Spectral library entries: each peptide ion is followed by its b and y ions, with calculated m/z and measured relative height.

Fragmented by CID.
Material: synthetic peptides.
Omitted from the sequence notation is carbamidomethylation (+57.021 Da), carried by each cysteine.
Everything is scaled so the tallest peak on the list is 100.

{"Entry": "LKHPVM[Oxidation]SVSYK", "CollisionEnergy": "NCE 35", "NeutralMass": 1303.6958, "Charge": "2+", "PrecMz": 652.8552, "MZ": [242.1863,288.1868,310.1761,379.2452,397.2082,415.2098,454.7548,463.7362,476.2980,496.2766,498.2708,532.2657,575.3664,579.8024,583.3086,596.3132,722.4018,730.3440,809.4338,829.4124,908.5023,926.4652,995.5342,1063.5240,1158.5975,1191.6190], "int": [9,1,1,8,2,1,1,4,1,1,1,100,2,5,2,6,1,2,1,4,3,70,1,27,3,1], "label": ["b2+","b5++","y2+","b3+","y3+","y7++","b8++","y8++","b4+","y4+","b9++","y9++","b5+","b10++","y5+","y10++","b6+","y6+","b7+","y7+","b8+","y8+","b9+","y9+","b10+","y10+"]}

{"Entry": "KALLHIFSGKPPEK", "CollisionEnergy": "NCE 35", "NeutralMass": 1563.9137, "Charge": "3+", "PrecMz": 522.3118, "MZ": [147.1128,157.1153,187.1077,200.1394,235.6341,276.1554,282.1868,313.2234,328.1923,338.7289,371.7083,373.2082,412.2631,426.3075,445.2425,455.7791,470.2609,501.7846,548.3373,563.3664,570.3140,596.8637,598.3559,626.8561,645.3901,655.3774,676.4504,683.3981,709.9114,718.9166,742.4094,823.5189,889.4778,910.5509,967.5724,1002.5618,1095.6674,1139.6207,1192.7201], "int": [1,1,1,1,1,1,10,1,1,14,3,1,22,6,18,10,17,27,11,39,10,2,3,4,1,16,13,29,39,100,42,2,35,1,3,3,2,1,1], "label": ["y1+","b3++","y3++","b2+","y4++","y2+","b5++","b3+","y6++","b6++","y7++","y3+","b7++","b4+","y8++","b8++","y4+","y9++","b10++","b5+","y10++","b11++","y5+","y11++","b12++","y6+","b6+","y12++","b13++","y13++","y7+","b7+","y8+","b8+","b9+","y9+","b10+","y10+","b11+"]}

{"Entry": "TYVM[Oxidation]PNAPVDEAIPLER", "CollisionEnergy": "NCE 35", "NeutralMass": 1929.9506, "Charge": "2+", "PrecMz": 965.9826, "MZ": [304.1616,364.1867,417.2456,511.2221,514.2984,569.8088,605.3273,608.2748,627.3824,662.3488,698.4196,710.8752,722.3178,784.3929,793.3549,827.4622,833.9271,890.4077,942.4891,989.4761,1041.5575,1104.5031,1138.6102,1209.6473,1233.5457,1304.5828,1323.6903,1417.6667,1420.7430,1514.7196,1567.7784,1627.8036,1666.8469,1756.8462], "int": [1,3,2,17,100,1,1,1,9,1,4,14,2,31,15,9,15,1,7,3,1,5,49,10,3,7,3,74,98,1,4,1,1,6], "label": ["y2+","b3+","y3+","b4+","y4+","y10++","y11++","b5+","y5+","y12++","y6+","y13++","b6+","y14++","b7+","y7+","y15++","b8+","y8+","b9+","y9+","b10+","y10+","y11+","b11+","b12+","y12+","b13+","y13+","b14+","y14+","b15+","y15+","b16+"]}

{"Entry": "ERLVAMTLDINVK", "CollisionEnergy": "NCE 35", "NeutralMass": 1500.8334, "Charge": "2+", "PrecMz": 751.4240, "MZ": [246.1812,286.1510,350.6942,351.2133,360.2242,399.2350,401.7371,457.7600,467.2573,473.3082,498.3035,515.2735,552.3101,569.3406,571.8156,588.3351,678.3712,686.9027,700.3810,701.4192,801.4287,802.4669,914.5128,933.5074,1004.5445,1029.5398,1103.6129,1142.6238,1216.6970,1256.6667,1355.7351,1372.7981], "int": [5,6,1,5,12,6,4,9,5,61,12,7,6,12,4,11,25,99,25,26,16,15,16,3,7,100,6,22,9,15,19,5], "label": ["y2+","b2+","b6++","y6++","y3+","b3+","y7++","b8++","y8++","y4+","b4+","b9++","y10++","b5+","b10++","y5+","b12++","y12++","b6+","y6+","b7+","y7+","b8+","y8+","y9+","b9+","y10+","b10+","y11+","b11+","b12+","y12+"]}

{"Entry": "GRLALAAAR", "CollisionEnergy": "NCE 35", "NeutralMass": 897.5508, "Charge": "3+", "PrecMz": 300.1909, "MZ": [88.0631,123.5817,159.1002,164.1106,175.1190,194.6188,199.6292,214.1299,246.1561,251.1608,256.1712,286.6794,291.6897,317.1932,327.2083,327.2139,343.2214,362.7269,388.2303,398.2510,421.2720,501.3144,511.3351,572.3515,582.3722,653.4093], "int": [1,1,10,1,4,32,2,1,17,7,45,1,100,67,24,24,1,2,57,17,1,3,27,1,4,1], "label": ["y1++","y2++","y3++","b3++","y1+","y4++","b4++","b2+","y2+","y5++","b5++","y6++","b6++","y3+","b7++","b3+","y7++","b8++","y4+","b4+","y8++","y5+","b5+","y6+","b6+","b7+"]}

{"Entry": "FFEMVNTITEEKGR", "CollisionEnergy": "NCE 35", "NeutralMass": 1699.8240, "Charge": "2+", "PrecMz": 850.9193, "MZ": [295.1441,360.2354,424.1867,467.2536,489.2780,524.2751,555.2272,573.8093,618.3206,639.3295,654.2956,703.8508,719.3682,735.3527,763.8634,768.3385,777.3851,832.4523,869.3862,933.5000,982.4703,1047.5430,1083.5179,1146.6113,1212.5605,1277.6519,1341.6031,1406.6945,1469.6981,1526.7196], "int": [13,11,19,1,17,3,13,7,13,15,9,40,56,2,1,6,15,31,4,31,4,100,1,40,2,15,3,10,2,1], "label": ["b2+","y3+","b3+","y8++","y4+","y9++","b4+","y10++","y5+","y11++","b5+","y12++","y6+","b12++","b13++","b6+","y13++","y7+","b7+","y8+","b8+","y9+","b9+","y10+","b10+","y11+","b11+","y12+","b12+","b13+"]}

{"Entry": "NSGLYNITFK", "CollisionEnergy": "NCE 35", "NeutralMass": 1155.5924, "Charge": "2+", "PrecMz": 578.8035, "MZ": [202.0822,259.1037,294.1812,311.6816,372.1878,393.2133,395.2289,449.7553,478.2660,508.3130,521.7820,535.2511,622.3559,649.2940,762.3781,785.4192,863.4258,898.5033,955.5247,1010.4942,1042.5568], "int": [14,20,6,1,25,1,15,1,3,7,16,8,23,2,7,100,4,11,51,3,1], "label": ["b2+","b3+","y2+","y5++","b4+","y6++","y3+","y7++","y8++","y4+","y9++","b5+","y5+","b6+","b7+","y6+","b8+","y7+","y8+","b9+","y9+"]}

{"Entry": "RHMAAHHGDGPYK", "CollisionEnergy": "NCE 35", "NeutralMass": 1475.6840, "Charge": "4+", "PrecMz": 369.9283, "MZ": [147.1128,147.5873,155.5917,166.0865,204.1181,213.1075,235.4518,248.6261,281.1381,284.1447,290.1423,294.1673,300.1453,304.1437,310.1761,318.6530,327.8228,338.4876,351.5018,352.6741,357.4948,387.1825,389.8457,395.1819,407.2289,421.2036,425.2078,440.8683,444.2001,455.7119,464.2504,491.2305,496.2449,507.2278,526.7490,535.7385,567.2820,579.2773,584.2649,592.2693,636.2988,660.7988,665.7965,704.3409,773.3577,841.3998,910.4166,1052.4908], "int": [18,18,1,1,5,15,1,12,24,3,1,42,19,1,6,1,2,87,1,40,24,66,45,47,4,5,6,1,5,11,25,35,3,2,70,100,18,8,6,10,24,1,1,2,5,1,1,1], "label": ["y1+","b2++","y2++","b4+++","y3++","b3++","b6+++","b4++","b7+++","b5++","y5++","b2+","b8+++","y8+++","y2+","y6++","y9+++","b9+++","y10+++","b6++","b10+++","y7++","b11+++","y11+++","y3+","b7++","b3+","y12+++","b12+++","y8++","y4+","y9++","b4+","b9++","y10++","b10++","b5+","y5+","b11++","y11++","y6+","y12++","b12++","b6+","y7+","b7+","y8+","y10+"]}

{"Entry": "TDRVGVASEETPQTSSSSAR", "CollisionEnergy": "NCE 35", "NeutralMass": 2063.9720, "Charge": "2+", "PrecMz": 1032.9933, "MZ": [333.1881,373.1830,420.2201,472.2514,507.2521,511.2491,522.7515,529.2729,573.2753,594.2842,621.8017,628.3413,640.2917,695.3318,699.3784,719.3262,736.3548,786.4105,797.3712,823.3868,823.3904,910.4189,915.4531,920.4432,924.9559,945.9374,982.4694,1021.4909,1044.4956,1145.5433,1150.5334,1242.5961,1279.5760,1366.6080,1370.6547,1437.6453,1471.7023,1536.7136,1558.7344,1593.7351,1645.7664,1692.8035,1732.7985,1819.8304,1848.9047,1890.8676], "int": [1,1,1,1,1,1,1,1,1,2,1,1,1,3,3,1,1,1,1,1,1,1,16,14,100,1,1,15,9,7,10,1,3,6,3,6,1,1,1,4,1,3,1,1,1,2], "label": ["y3+","b3+","y4+","b4+","y5+","y10++","b10++","b5+","b11++","y6+","b12++","b6+","y12++","y7+","b7+","y14++","b14++","b8+","y16++","b16++","y8+","b18++","b9+","y9+","y18++","b19++","y19++","y10+","b10+","b11+","y11+","b12+","y12+","y13+","b13+","y14+","b14+","y15+","b15+","y16+","b16+","y17+","b17+","b18+","y18+","b19+"]}

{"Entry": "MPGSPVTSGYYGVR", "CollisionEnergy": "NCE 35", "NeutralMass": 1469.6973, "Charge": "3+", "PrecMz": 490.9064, "MZ": [166.1080,175.1190,229.1005,247.6397,274.1874,329.1714,331.2088,357.6821,373.1540,401.1981,451.7220,470.2068,494.2722,501.2562,549.7825,569.2752,593.2986,621.8093,657.3355,670.3229,670.3357,714.3569,757.3549,801.3890,814.3763,902.4366,977.4397], "int": [1,2,1,3,5,5,13,1,2,6,5,100,6,2,1,10,2,4,22,26,26,3,1,2,4,1,4], "label": ["y3++","y1+","b2+","y4++","y2+","y5++","y3+","y6++","b4+","y7++","y8++","b5+","y4+","y9++","y10++","b6+","y11++","y12++","y5+","b7+","y13++","y6+","b8+","y7+","b9+","y8+","b10+"]}

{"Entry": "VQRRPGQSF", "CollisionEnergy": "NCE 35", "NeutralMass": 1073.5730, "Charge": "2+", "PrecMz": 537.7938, "MZ": [166.0863,228.1343,253.1183,270.6719,319.1983,346.1797,347.7090,381.1768,384.2354,411.7383,424.2303,438.1983,455.2543,488.2596,540.3365,637.3893,691.3522,694.4107,822.4693,847.4533,909.5013], "int": [16,19,46,1,2,3,27,9,29,39,94,38,100,24,3,2,64,3,1,6,1], "label": ["y1+","b2+","y2+","b4++","b5++","y6++","b6++","y3+","b3+","b7++","y7++","y4+","b8++","y8++","b4+","b5+","y6+","b6+","b7+","y7+","b8+"]}